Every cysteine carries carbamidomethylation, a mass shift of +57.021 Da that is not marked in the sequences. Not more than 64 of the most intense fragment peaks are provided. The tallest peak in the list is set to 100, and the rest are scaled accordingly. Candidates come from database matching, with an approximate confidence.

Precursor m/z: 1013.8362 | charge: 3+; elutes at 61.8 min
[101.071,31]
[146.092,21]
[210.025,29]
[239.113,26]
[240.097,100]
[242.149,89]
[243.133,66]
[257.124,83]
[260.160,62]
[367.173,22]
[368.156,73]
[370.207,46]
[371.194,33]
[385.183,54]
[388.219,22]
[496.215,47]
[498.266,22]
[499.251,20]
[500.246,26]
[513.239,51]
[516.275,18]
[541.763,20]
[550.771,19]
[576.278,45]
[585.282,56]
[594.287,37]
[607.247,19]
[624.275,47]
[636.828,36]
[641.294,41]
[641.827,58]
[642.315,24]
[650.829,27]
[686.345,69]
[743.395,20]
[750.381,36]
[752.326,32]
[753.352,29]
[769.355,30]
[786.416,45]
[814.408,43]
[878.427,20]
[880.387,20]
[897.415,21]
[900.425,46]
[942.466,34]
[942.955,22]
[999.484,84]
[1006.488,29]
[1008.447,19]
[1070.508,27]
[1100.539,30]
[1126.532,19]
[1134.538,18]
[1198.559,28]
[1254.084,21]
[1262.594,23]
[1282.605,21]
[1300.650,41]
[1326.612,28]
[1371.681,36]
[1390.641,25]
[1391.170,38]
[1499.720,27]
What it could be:
1. KTQHEEFVTSLAQQQQQQQQQQQQL (confidence 99%)
Modifications: none
Molecular formula: C127H203N41O46
Calculated mass: 3038.4806 Da
Error: +2.0 ppm
Backbone bonds with an ion: 17 of 24
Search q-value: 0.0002
Organism: Homo sapiens
Order taken from the database: K1-E6, Q24-L25
Marked peaks: 260.160 (y2 +QL); 388.219 (y3 +Q); 516.275 (y4 +Q); 753.352 (b6); 900.425 (b7 +F); 999.484 (b8 +V); 500.246 (b8²⁺); 1100.539 (b9 +T); 550.771 (b9²⁺); 594.287 (b10²⁺ +S); 1300.650 (b11 +L); 650.829 (b11²⁺); 1371.681 (b12 +A); 686.345 (b12²⁺); 1499.720 (b13 +Q); 750.381 (b13²⁺); 814.408 (b14²⁺ +Q); 878.427 (b15²⁺ +Q); 942.466 (b16²⁺ +Q); 1006.488 (b17²⁺ +Q); 1070.508 (b18²⁺ +Q); 1134.538 (b19²⁺ +Q); 1262.594 (b21²⁺ +QQ); 242.149 (y2-H2O); 243.133 (y2-NH3); 370.207 (y3-H2O); 371.194 (y3-NH3); 498.266 (y4-H2O); 499.251 (y4-NH3); 541.763 (b9-H2O²⁺); 585.282 (b10-H2O²⁺); 641.827 (b11-H2O²⁺); 642.315 (b11-NH3²⁺); 1254.084 (b21-NH3²⁺); 257.124 (internal QQ); 367.173 (internal TQH); 385.183 (internal QQQ); 496.215 (internal TQHE); 513.239 (internal QQQQ); 101.071 (immonium Q)

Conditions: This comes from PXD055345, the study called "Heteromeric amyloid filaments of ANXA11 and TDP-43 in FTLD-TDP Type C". Sample organism: Homo sapiens. Conditions of this sample: material: prefrontal cortex, sarkosyl-insoluble filament extract; clinical group: FTLD-TDP type C; extract: sarkosyl-insoluble, chymotrypsin digest; fraction: 4. Digestion enzyme: chymotrypsin. Run on Q Exactive Plus, fragmented with HCD.